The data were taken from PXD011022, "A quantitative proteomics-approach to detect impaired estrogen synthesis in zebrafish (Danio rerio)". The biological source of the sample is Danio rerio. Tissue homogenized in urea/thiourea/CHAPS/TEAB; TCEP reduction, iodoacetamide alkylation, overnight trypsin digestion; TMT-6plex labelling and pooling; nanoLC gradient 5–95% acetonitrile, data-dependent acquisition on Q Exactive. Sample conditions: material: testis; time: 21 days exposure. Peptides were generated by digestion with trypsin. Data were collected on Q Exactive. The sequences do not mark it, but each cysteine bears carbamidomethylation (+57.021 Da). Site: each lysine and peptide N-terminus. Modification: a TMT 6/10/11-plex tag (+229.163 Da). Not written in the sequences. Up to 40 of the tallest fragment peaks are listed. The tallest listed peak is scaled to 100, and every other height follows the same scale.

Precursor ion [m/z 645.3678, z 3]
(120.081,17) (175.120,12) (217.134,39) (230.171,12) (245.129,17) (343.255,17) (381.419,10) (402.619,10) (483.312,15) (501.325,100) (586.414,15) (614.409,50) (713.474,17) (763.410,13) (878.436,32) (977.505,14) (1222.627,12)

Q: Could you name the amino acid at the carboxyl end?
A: Residue: arginine (R).

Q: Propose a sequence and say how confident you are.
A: LASLVPFVDAFQLER (very high, 99%)

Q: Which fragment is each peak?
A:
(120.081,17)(immonium F) (175.120,12)(y1) (217.134,39)(int PF-CO) (230.171,12)(cleaved tag) (245.129,17)(int PF) (343.255,17)(b1) (381.419,10)(none) (402.619,10)(none) (483.312,15)(b3-H2O) (501.325,100)(b3) (586.414,15)(a4) (614.409,50)(b4) (713.474,17)(b5) (763.410,13)(y6) (878.436,32)(y7) (977.505,14)(y8) (1222.627,12)(none)